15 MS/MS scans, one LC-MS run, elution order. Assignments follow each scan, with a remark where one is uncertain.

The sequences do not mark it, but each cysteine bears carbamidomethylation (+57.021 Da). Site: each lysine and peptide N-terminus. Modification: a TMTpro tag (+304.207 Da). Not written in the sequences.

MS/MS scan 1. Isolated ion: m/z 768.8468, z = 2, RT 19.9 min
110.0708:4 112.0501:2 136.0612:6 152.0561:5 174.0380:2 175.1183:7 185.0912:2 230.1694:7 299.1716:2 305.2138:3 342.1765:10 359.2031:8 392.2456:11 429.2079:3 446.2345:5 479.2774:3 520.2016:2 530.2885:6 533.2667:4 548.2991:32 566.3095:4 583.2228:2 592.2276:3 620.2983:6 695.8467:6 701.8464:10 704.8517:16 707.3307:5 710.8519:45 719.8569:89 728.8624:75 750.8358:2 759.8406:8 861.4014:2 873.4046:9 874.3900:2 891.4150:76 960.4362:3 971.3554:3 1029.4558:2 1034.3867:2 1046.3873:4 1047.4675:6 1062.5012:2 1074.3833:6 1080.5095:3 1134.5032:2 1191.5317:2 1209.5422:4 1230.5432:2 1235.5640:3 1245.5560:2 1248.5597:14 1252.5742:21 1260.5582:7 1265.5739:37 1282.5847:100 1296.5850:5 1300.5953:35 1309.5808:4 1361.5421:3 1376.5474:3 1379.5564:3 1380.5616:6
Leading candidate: SSS(ph)PSSSSSPSR
Reliability: almost certain
Monoisotopic mass: 1535.6789 Da; Error: +0.1 ppm; Share of listed intensity explained: 38%; Species: Mus musculus
Peaks accounted for:
ion	m/z
y1 +R	175.1183
y3 +PS	359.2031
y4 +S	446.2345
y5 +S	533.2667
y6 +S	620.2983
y7 +S	707.3307
y9 +PS	891.4150
b1 +S	392.2456
b2 +S	479.2774
y3-NH3	342.1765
y4-NH3	429.2079
y9-H2O	873.4046
y9-NH3	874.3900
y10-H3PO4	960.4362
y11-H3PO4	1047.4675
b3-H3PO4	548.2991
b9-H3PO4	1080.5095
prec-H3PO4++	719.8569
prec-H2O++	759.8406
intact tag	305.2138

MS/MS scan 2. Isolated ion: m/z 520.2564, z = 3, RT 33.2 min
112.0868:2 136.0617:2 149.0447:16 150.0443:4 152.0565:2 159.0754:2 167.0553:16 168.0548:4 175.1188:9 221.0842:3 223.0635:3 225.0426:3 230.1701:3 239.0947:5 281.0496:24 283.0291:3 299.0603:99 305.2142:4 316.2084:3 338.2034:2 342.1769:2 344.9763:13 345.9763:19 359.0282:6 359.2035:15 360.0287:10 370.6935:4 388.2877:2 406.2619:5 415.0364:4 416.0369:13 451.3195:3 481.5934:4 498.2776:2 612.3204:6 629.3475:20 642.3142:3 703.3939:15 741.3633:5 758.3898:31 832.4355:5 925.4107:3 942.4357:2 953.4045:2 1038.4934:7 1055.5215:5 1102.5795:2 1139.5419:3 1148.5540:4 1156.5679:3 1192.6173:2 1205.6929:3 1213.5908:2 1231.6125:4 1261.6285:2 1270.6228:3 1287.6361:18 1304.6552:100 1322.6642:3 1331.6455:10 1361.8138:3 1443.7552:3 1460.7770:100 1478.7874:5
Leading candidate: TLS(ph)DENRPSR
Reliability: almost certain
Monoisotopic mass: 1557.7473 Da; Error: +0.1 ppm; Share of listed intensity explained: 20%; Species: Mus musculus
Peaks accounted for:
ion	m/z
y1 +R	175.1188
y3 +PS	359.2035
y5 +NR	629.3475
y6 +E	758.3898
b1 +T	406.2619
y3-NH3	342.1769
y4-NH3	498.2776
y5-NH3	612.3204
y6-NH3	741.3633
y6-H2O++	370.6935
y8-H3PO4	942.4357
y9-H3PO4	1055.5215
b4-H3PO4	703.3939
b5-H3PO4	832.4355
b7-H3PO4	1102.5795
imm(R-NH3)	112.0868
intact tag	305.2142

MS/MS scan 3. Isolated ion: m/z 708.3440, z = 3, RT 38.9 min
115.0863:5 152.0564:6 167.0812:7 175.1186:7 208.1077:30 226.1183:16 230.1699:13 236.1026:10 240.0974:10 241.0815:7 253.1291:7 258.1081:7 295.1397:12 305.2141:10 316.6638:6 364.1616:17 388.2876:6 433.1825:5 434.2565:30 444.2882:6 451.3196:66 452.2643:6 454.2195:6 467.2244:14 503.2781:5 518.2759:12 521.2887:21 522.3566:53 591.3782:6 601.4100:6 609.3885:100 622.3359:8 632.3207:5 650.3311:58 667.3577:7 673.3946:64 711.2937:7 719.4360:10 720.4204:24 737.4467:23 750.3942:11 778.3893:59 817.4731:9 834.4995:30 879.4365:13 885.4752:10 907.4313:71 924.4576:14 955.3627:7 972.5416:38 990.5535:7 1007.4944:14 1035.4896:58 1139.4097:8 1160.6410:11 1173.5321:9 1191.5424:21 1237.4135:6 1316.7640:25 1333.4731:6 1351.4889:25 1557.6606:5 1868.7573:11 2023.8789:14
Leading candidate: ESEQEQSS(ph)PQSAK
Reliability: highly likely
Monoisotopic mass: 2122.0077 Da; Error: +1.2 ppm; Share of listed intensity explained: 63%; Species: Mus musculus
Peaks accounted for:
ion	m/z
y1 +K	451.3196
y2 +A	522.3566
y3 +S	609.3885
y4 +Q	737.4467
y5 +P	834.4995
b1 +E	434.2565
b2 +S	521.2887
b3 +E	650.3311
b4 +Q	778.3893
b5 +E	907.4313
b6 +Q	1035.4896
y3-H2O	591.3782
y4-H2O	719.4360
y4-NH3	720.4204
y5-NH3	817.4731
y6-H3PO4++	452.2643
y7-H3PO4	990.5535
b2-H2O	503.2781
b3-H2O	632.3207
b8-H3PO4	1191.5424
a3	622.3359
a4	750.3942
a5	879.4365
a6	1007.4944
int(PQ)	226.1183
int(EQ-H2O)	240.0974
int(EQ)	258.1081
intact tag	305.2141

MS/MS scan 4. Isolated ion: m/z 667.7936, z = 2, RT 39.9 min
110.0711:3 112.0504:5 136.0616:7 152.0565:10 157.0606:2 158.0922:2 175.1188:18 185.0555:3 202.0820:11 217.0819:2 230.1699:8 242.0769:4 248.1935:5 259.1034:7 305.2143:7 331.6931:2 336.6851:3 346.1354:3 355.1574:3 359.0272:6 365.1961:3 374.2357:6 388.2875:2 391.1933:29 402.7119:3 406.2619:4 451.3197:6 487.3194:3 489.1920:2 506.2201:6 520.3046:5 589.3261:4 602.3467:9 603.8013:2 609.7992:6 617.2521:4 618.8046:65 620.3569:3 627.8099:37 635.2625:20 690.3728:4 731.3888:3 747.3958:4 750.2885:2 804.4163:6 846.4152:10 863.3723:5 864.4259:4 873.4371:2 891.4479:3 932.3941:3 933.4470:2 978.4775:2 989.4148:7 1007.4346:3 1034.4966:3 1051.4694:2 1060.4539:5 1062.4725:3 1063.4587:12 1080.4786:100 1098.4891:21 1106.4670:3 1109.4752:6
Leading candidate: S(ph)LDEDSER
Reliability: almost certain
Monoisotopic mass: 1333.5723 Da; Error: +0.2 ppm; Share of listed intensity explained: 34%; Species: Mus musculus
Peaks accounted for:
ion	m/z
y1 +R	175.1188
y3 +SE	391.1933
y4 +D	506.2201
y5 +E	635.2625
y6 +D	750.2885
y7 +L	863.3723
y1-NH3	158.0922
y4-NH3	489.1920
y5-H2O	617.2521
b2-H3PO4	487.3194
b3-H3PO4	602.3467
b4-H3PO4	731.3888
b5-H3PO4	846.4152
b6-H3PO4	933.4470
prec-H3PO4++	618.8046
intact tag	305.2143

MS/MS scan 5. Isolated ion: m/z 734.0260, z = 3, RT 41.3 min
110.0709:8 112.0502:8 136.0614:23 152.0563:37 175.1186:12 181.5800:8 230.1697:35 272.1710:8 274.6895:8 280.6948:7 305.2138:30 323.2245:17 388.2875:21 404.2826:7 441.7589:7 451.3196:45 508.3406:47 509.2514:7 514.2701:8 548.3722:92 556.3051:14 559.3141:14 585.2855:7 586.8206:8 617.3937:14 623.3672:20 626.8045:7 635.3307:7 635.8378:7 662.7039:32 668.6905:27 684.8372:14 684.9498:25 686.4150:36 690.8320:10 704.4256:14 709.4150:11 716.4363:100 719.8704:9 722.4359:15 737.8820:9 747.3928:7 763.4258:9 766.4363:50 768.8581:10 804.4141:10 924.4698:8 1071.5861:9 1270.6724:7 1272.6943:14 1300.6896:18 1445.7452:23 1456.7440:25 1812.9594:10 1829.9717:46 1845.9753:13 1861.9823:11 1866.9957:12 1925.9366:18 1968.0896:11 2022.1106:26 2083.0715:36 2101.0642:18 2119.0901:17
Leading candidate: VRSS(ph)PSGNTQSS(ph)PK
Reliability: about even
Alternative assignments: VRSSPS(ph)GNTQSS(ph)PK (less likely); VRSS(ph)PSGNT(ph)QSSPK (less likely); VRSSPS(ph)GNT(ph)QSSPK (less likely)
Same sequence; the site is what is uncertain.
Species: Mus musculus
Peaks accounted for (first sequence):
ion	m/z
y1 +K	451.3196
y2 +P	548.3722
y2++	274.6895
b1 +V	404.2826
b2++ +R	280.6948
b8++	585.2855
y3-H3PO4	617.3937
y4-H3PO4	704.4256
b4-H3PO4	716.4363
b8-H3PO4	1071.5861
b9-H3PO4++	586.8206
b9-H2O++	626.8045
b10-H3PO4	1300.6896
b10-H2O++	690.8320
intact tag	305.2138

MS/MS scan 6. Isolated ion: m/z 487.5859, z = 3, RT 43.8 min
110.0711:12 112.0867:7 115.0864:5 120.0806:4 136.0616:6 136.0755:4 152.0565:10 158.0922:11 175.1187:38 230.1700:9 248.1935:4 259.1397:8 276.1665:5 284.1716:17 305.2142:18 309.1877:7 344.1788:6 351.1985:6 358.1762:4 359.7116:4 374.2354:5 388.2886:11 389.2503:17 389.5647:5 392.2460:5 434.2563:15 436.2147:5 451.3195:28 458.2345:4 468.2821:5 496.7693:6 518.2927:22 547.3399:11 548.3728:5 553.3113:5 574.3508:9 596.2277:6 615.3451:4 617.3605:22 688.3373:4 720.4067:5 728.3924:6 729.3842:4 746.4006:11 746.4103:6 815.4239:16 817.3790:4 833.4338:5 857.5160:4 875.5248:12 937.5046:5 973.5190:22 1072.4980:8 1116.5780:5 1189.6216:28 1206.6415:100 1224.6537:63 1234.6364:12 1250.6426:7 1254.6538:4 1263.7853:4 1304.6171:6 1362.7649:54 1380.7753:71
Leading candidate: SRS(ph)EVELTR
Reliability: more likely than not
Alternative assignments: S(ph)RSEVELTR (less likely)
Same sequence; the site is what is uncertain.
Species: Mus musculus
Peaks accounted for (first sequence):
ion	m/z
y1 +R	175.1187
y2 +T	276.1665
y3 +L	389.2503
y4 +E	518.2927
y5 +V	617.3605
y5++	309.1877
y6 +E	746.4006
b1 +S	392.2460
b3++ +RS(ph)	358.1762
b6 +EVE	1072.4980
y1-NH3	158.0922
y2-NH3	259.1397
y6-H2O	728.3924
y6-NH3	729.3842
y7-H3PO4	815.4239
b4-H3PO4	746.4103
int(ELT)	344.1788
imm(R-NH3)	112.0867
intact tag	305.2142

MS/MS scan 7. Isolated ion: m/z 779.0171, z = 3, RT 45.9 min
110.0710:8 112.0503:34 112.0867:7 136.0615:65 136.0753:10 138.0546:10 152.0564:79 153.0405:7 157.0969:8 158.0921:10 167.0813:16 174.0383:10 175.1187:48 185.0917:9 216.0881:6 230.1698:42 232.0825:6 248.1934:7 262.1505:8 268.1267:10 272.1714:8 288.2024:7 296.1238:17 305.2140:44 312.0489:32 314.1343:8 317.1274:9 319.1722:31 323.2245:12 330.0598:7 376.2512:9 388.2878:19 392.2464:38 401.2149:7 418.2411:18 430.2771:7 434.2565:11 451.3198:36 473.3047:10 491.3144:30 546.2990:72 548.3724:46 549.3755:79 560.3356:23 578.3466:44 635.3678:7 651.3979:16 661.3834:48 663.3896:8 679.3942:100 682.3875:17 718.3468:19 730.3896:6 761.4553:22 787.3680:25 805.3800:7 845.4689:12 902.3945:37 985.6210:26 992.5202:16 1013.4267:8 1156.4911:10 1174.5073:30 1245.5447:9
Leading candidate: SVSTPSEAGSQDS(ph)GDGAVGSR
Reliability: highly likely
Monoisotopic mass: 2334.0297 Da; Error: -0.1 ppm; Share of listed intensity explained: 52%; Species: Mus musculus
Peaks accounted for:
ion	m/z
y1 +R	175.1187
y2 +S	262.1505
y3 +G	319.1722
y4 +V	418.2411
y6 +GA	546.2990
y8 +GD	718.3468
b1 +S	392.2464
b2 +V	491.3144
b3 +S	578.3466
b4 +T	679.3942
b7 +PSE	992.5202
y1-NH3	158.0921
y4-NH3	401.2149
y9-H3PO4	787.3680
y10-H3PO4	902.3945
y13-H3PO4	1174.5073
y14-H3PO4	1245.5447
b2-H2O	473.3047
b3-H2O	560.3356
b4-H2O	661.3834
b6-H2O	845.4689
a4	651.3979
int(VG)	157.0969
int(PS-H2O)	167.0813
int(PS)	185.0917
int(PSE-H2O)	296.1238
int(PSE)	314.1343
imm(R-NH3)	112.0867
intact tag	305.2140

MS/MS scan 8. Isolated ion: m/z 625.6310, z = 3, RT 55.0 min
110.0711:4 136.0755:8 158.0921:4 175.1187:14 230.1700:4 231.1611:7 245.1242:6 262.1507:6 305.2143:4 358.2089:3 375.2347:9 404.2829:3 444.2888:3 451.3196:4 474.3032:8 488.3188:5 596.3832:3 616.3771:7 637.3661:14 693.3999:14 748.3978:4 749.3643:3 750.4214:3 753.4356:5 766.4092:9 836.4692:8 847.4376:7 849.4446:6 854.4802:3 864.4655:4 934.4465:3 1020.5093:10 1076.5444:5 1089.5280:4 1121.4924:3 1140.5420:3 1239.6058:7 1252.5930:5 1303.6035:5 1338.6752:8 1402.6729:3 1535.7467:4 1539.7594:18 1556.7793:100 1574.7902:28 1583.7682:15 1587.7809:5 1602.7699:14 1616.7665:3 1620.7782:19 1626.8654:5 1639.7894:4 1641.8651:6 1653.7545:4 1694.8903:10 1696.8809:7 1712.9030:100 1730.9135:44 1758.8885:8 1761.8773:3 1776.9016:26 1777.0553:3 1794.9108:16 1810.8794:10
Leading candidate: RYS(ph)GNM(ox)EYVISR
Reliability: almost certain
Monoisotopic mass: 1873.8718 Da; Error: -0.4 ppm; Share of listed intensity explained: 21%; Species: Mus musculus
Peaks accounted for:
ion	m/z
y1 +R	175.1187
y2 +S	262.1507
y3 +I	375.2347
y4 +V	474.3032
y5 +Y	637.3661
y6 +E	766.4092
b1++ +R	231.1611
y1-NH3	158.0921
y2-NH3	245.1242
y3-NH3	358.2089
y6-H2O	748.3978
y7-CH4SO	849.4446
y9-CH4SO	1020.5093
b3-H3PO4	693.3999
b4-H3PO4	750.4214
b5-H3PO4	864.4655
b7-H3PO4	1140.5420
b8-H3PO4	1303.6035
b9-H3PO4	1402.6729
a2	596.3832
imm(Y)	136.0755
intact tag	305.2143

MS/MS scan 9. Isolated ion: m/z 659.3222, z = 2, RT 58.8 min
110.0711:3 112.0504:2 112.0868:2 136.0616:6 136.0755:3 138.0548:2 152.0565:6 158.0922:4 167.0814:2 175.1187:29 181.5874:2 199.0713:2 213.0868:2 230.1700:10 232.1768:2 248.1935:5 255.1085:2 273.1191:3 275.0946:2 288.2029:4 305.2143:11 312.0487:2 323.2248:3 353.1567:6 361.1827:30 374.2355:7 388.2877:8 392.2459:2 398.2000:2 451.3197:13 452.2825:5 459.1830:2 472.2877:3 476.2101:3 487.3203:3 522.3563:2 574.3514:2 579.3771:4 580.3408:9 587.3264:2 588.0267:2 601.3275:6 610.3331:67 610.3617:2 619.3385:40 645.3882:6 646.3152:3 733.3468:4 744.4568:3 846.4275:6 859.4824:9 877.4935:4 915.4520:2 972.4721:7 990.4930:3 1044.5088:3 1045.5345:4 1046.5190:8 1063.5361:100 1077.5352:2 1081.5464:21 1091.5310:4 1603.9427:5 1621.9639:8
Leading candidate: S(ph)LSAVDADR
Reliability: almost certain
Monoisotopic mass: 1316.6298 Da; Error: +0.0 ppm; Share of listed intensity explained: 35%; Species: Mus musculus
Peaks accounted for:
ion	m/z
y1 +R	175.1187
y3 +AD	361.1827
y4 +D	476.2101
y6 +AV	646.3152
y7 +S	733.3468
y8 +L	846.4275
y1-NH3	158.0922
y2-NH3	273.1191
y4-NH3	459.1830
b2-H3PO4	487.3203
b3-H3PO4	574.3514
b4-H3PO4	645.3882
b5-H3PO4	744.4568
b6-H3PO4	859.4824
prec-H3PO4++	610.3331
imm(R-NH3)	112.0868
intact tag	305.2143

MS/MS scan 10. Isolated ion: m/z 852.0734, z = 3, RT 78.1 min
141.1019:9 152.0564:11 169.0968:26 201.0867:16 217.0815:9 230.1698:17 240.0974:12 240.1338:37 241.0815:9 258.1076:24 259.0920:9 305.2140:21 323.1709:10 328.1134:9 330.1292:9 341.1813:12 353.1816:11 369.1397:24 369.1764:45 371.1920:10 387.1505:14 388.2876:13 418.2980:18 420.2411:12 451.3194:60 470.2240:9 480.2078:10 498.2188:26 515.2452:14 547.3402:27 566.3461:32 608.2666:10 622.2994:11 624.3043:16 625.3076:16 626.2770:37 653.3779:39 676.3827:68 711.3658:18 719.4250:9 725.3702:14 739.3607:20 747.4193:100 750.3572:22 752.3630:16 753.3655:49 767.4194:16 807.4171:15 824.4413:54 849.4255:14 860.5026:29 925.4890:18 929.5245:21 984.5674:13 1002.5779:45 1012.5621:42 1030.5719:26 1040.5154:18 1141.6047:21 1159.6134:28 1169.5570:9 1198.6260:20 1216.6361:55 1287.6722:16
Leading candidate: LEEALS(ph)TEGAEDTGNSDK
Reliability: highly likely
Alternative assignments: LEEALST(ph)EGAEDTGNSDK (less likely)
Same sequence; the site is what is uncertain.
Monoisotopic mass: 2553.1980 Da; Error: +0.1 ppm; Share of listed intensity explained: 53%; Species: Mus musculus
Peaks accounted for (first sequence):
ion	m/z
y1 +K	451.3194
y2 +D	566.3461
y3 +S	653.3779
y4 +N	767.4194
y5 +G	824.4413
y6 +T	925.4890
y7 +D	1040.5154
y8 +E	1169.5570
b1 +L	418.2980
b2 +E	547.3402
b3 +E	676.3827
b4 +A	747.4193
b5 +L	860.5026
y5-NH3	807.4171
b6-H3PO4	929.5245
b7-H3PO4	1030.5719
b8-H3PO4	1159.6134
b9-H3PO4	1216.6361
b10-H3PO4	1287.6722
a4	719.4250
int(EA)	201.0867
int(DT)	217.0815
int(EGA-H2O)	240.0974
int(EE-H2O)	241.0815
int(EGA)	258.1076
int(EE)	259.0920
int(EEA)	330.1292
int(EGAE)	387.1505
intact tag	305.2140

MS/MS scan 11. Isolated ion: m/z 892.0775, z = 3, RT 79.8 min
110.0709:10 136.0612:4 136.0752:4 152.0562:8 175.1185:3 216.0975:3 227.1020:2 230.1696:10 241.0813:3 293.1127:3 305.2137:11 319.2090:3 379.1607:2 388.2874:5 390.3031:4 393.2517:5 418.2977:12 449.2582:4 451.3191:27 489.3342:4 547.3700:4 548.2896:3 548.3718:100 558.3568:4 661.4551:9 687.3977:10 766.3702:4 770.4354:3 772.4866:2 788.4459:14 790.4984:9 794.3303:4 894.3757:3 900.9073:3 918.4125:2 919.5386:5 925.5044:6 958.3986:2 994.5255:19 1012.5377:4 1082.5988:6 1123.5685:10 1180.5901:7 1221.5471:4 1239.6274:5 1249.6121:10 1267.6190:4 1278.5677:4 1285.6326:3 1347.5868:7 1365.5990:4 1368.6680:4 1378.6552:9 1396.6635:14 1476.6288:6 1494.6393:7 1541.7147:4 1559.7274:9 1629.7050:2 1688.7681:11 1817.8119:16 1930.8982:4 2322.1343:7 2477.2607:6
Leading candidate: IAS(ph)ETHS(ph)EGSEYEELPK
Reliability: about even
Alternative assignments: IAS(ph)ETHSEGS(ph)EYEELPK (less likely); IASET(ph)HS(ph)EGSEYEELPK (less likely)
Same sequence; the site is what is uncertain.
Species: Mus musculus
Peaks accounted for (first sequence):
ion	m/z
y1 +K	451.3191
y2 +P	548.3718
y3 +L	661.4551
y4 +E	790.4984
y5 +E	919.5386
y6 +Y	1082.5988
b1 +I	418.2977
b2 +A	489.3342
y4-H2O	772.4866
b3-H3PO4	558.3568
b4-H3PO4	687.3977
b5-H3PO4	788.4459
b6-H3PO4	925.5044
b8-H3PO4	1221.5471
b9-H3PO4	1278.5677
b10-H3PO4	1365.5990
b11-H3PO4	1494.6393
b14-H3PO4++	958.3986
a1	390.3031
int(EY)	293.1127
imm(H)	110.0709
imm(Y)	136.0752
intact tag	305.2137

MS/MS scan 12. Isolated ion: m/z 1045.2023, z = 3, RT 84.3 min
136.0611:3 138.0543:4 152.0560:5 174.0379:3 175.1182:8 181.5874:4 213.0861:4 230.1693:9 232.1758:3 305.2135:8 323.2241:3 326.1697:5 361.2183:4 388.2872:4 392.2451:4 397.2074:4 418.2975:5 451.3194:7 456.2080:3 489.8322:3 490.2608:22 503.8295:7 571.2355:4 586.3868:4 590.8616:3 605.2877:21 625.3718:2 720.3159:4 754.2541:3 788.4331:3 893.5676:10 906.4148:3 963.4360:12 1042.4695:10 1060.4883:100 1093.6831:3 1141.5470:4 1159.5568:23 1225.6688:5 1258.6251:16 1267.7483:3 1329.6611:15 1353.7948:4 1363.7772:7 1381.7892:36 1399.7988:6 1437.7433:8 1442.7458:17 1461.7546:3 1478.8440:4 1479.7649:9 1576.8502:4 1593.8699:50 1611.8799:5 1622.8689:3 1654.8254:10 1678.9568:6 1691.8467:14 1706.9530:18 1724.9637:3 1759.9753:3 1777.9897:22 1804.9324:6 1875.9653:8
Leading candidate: SKS(ph)ISSSNPDLAVVPGSVDDEVSR
Reliability: highly likely
Monoisotopic mass: 3132.5837 Da; Error: +0.4 ppm; Share of listed intensity explained: 80%
Peaks accounted for:
ion	m/z
y1 +R	175.1182
y3 +VS	361.2183
y4 +E	490.2608
y5 +D	605.2877
y6 +D	720.3159
y8 +SV	906.4148
y9 +G	963.4360
y10 +P	1060.4883
y11 +V	1159.5568
y12 +V	1258.6251
y13 +A	1329.6611
y14 +L	1442.7458
y16 +PD	1654.8254
b1 +S	392.2451
b8	1479.7649
b10 +PD	1691.8467
b11 +L	1804.9324
b12 +A	1875.9653
y10-H2O	1042.4695
y11-H2O	1141.5470
b3-H3PO4	893.5676
b4-H3PO4++	503.8295
b5-H3PO4	1093.6831
b6-H3PO4++	590.8616
b7-H3PO4	1267.7483
b8-H3PO4	1381.7892
b8-H2O	1461.7546
b9-H3PO4	1478.8440
b10-H3PO4	1593.8699
b11-H3PO4	1706.9530
b12-H3PO4	1777.9897
int(PD)	213.0861
int(PDL)	326.1697
int(PDLA)	397.2074
int(PGSVD)	456.2080
int(PGSVDD)	571.2355
intact tag	305.2135

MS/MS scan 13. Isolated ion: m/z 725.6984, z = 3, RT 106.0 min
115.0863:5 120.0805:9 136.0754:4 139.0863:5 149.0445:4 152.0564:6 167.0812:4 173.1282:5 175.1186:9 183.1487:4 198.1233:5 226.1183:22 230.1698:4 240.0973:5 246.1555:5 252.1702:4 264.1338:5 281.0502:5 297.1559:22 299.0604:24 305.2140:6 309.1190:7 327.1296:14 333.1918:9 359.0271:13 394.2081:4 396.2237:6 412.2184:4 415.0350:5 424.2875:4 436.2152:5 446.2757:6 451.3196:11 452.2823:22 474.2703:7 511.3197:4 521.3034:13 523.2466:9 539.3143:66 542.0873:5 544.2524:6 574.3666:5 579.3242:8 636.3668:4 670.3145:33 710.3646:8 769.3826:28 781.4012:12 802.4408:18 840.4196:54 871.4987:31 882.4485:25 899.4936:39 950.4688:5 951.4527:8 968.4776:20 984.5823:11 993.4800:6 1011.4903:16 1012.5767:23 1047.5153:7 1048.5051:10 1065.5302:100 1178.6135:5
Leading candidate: FSPPS(ph)PLPQAVFSSSSR
Reliability: almost certain
Monoisotopic mass: 2174.0734 Da; Error: -0.0 ppm; Share of listed intensity explained: 65%
Peaks accounted for:
ion	m/z
y1 +R	175.1186
y4 +SSS	436.2152
y5 +S	523.2466
y6 +F	670.3145
y7 +V	769.3826
y8 +A	840.4196
y9 +Q	968.4776
y10 +P	1065.5302
y11 +L	1178.6135
b1 +F	452.2823
b2 +S	539.3143
b3 +P	636.3668
y9-H2O	950.4688
y9-NH3	951.4527
y10-H2O	1047.5153
y10-NH3	1048.5051
b2-H2O	521.3034
b5-H3PO4	802.4408
b6-H3PO4	899.4936
b7-H3PO4	1012.5767
a1	424.2875
a2	511.3197
int(PQ-CO)	198.1233
int(PQ)	226.1183
int(PQA)	297.1559
int(PQAV)	396.2237
imm(F)	120.0805
intact tag	305.2140

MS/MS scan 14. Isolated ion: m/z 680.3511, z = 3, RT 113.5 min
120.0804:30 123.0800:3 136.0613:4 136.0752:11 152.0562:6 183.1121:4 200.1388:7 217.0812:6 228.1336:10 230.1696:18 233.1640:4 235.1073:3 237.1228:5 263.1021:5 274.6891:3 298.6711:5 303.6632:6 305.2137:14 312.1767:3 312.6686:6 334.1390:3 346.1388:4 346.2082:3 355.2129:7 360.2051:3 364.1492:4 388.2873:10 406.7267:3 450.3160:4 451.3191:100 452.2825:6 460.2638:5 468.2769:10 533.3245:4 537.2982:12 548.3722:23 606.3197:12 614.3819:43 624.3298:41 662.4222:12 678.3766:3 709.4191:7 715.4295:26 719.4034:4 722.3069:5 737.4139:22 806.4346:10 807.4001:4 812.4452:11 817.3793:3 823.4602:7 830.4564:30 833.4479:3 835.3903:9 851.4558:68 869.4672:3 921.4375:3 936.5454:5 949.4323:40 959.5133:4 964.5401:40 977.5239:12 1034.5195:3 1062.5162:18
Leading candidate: YS(ph)SLNLFDTYK
Reliability: highly likely
Alternative assignments: YSS(ph)LNLFDTYK (less likely)
Same sequence; the site is what is uncertain.
Monoisotopic mass: 2038.0310 Da; Error: +0.3 ppm; Share of listed intensity explained: 75%; Species: Mus musculus
Peaks accounted for (first sequence):
ion	m/z
y1 +K	451.3191
y2 +Y	614.3819
y3 +T	715.4295
y4 +D	830.4564
y5 +F	977.5239
b1 +Y	468.2769
b3 +S(ph)S	722.3069
b4 +L	835.3903
b5 +N	949.4323
b6 +L	1062.5162
y4-H2O	812.4452
y4-H2O++	406.7267
y5-H2O	959.5133
b2-H3PO4	537.2982
b3-H3PO4	624.3298
b4-H3PO4	737.4139
b4-H2O	817.3793
b5-H3PO4	851.4558
b6-H3PO4	964.5401
a4	807.4001
a5	921.4375
a6	1034.5195
int(LN-CO)	200.1388
int(DT)	217.0812
int(LN)	228.1336
int(FD-CO)	235.1073
int(FD)	263.1021
int(FDT-H2O)	346.1388
int(FDT)	364.1492
imm(F)	120.0804
imm(Y)	136.0752
intact tag	305.2137

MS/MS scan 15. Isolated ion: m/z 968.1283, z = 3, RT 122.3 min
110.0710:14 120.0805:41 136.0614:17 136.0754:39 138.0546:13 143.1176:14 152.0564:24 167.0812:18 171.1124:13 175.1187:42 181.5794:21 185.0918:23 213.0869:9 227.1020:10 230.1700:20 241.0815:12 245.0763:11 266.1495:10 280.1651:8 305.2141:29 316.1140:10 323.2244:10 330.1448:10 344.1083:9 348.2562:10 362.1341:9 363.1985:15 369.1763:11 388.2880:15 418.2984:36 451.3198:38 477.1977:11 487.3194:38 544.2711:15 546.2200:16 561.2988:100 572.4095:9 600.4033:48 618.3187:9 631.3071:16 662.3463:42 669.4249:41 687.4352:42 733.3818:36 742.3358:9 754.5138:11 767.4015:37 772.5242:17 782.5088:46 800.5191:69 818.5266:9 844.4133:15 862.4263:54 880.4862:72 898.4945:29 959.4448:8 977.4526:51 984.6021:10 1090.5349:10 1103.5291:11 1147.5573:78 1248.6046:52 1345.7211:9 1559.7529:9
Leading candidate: LS(ph)ISLPSYES(ph)LTGLDEATPTSTR
Reliability: about even
Alternative assignments: LS(ph)ISLPSY(ph)ESLTGLDEATPTSTR (less likely); LS(ph)ISLPS(ph)YESLTGLDEATPTSTR (less likely)
Same sequence; the site is what is uncertain.
Species: Mus musculus
Peaks accounted for (first sequence):
ion	m/z
y1 +R	175.1187
y3 +ST	363.1985
y5 +PT	561.2988
y6 +T	662.3463
y7 +A	733.3818
y8 +E	862.4263
y9 +D	977.4526
y10 +L	1090.5349
y11 +G	1147.5573
y12 +T	1248.6046
b1 +L	418.2984
b5	898.4945
y5-NH3	544.2711
y8-H2O	844.4133
y9-H2O	959.4448
y15-H3PO4	1559.7529
b2-H3PO4	487.3194
b3-H3PO4	600.4033
b4-H3PO4	687.4352
b4-H2O	767.4015
b5-H3PO4	800.5191
b5-H2O	880.4862
b7-H3PO4	984.6021
int(GL-CO)	143.1176
int(PS-H2O)	167.0812
int(GL)	171.1124
int(PS)	185.0918
int(DE)	245.0763
int(DEA)	316.1140
int(PSYE)	477.1977
imm(Y)	136.0754
intact tag	305.2141

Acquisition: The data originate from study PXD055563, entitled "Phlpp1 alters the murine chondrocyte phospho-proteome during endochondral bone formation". The origin of the sample is Mus musculus. Recorded for this sample: material: chondrocytes; extract: phosphopeptide enriched (Fe-NTA); fraction: 07. Digestion was done with trypsin. The instrument was Orbitrap Fusion Lumos.